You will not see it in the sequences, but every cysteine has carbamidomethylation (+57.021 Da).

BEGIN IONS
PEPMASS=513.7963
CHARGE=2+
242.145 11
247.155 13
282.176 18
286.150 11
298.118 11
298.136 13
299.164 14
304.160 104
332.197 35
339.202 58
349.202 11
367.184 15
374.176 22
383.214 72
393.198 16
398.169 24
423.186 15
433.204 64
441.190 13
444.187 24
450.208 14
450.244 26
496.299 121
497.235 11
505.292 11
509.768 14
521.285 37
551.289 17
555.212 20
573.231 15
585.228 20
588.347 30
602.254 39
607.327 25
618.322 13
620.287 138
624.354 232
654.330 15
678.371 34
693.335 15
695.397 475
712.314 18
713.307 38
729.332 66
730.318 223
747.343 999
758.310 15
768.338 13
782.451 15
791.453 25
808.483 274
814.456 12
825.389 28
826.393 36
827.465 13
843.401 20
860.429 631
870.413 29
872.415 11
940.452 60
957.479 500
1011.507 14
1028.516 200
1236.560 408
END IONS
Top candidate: AFLAQIHAR (confident, 99%)
Monoisotopic mass: 1025.5770 Da
Share of listed intensity explained: 24%
Bonds covered: 5 of 8
Matched peaks: 332.197 -> b3+, 383.214 -> y3+, 450.244 -> internal-AQIH, 496.299 -> y4+, 505.292 -> precursor-NH3++, 607.327 -> y5-NH3+, 624.354 -> y5+, 678.371 -> y6-NH3+, 695.397 -> y6+, 791.453 -> y7-NH3+, 808.483 -> y7+

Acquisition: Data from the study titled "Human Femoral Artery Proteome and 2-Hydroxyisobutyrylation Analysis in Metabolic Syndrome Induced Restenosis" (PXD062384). Organism: Homo sapiens. The digesting enzyme was trypsin. What were the spectra measured on? timsTOF Pro. Fragment m/z values are singly charged equivalents where a charge could be assigned, and as recorded otherwise.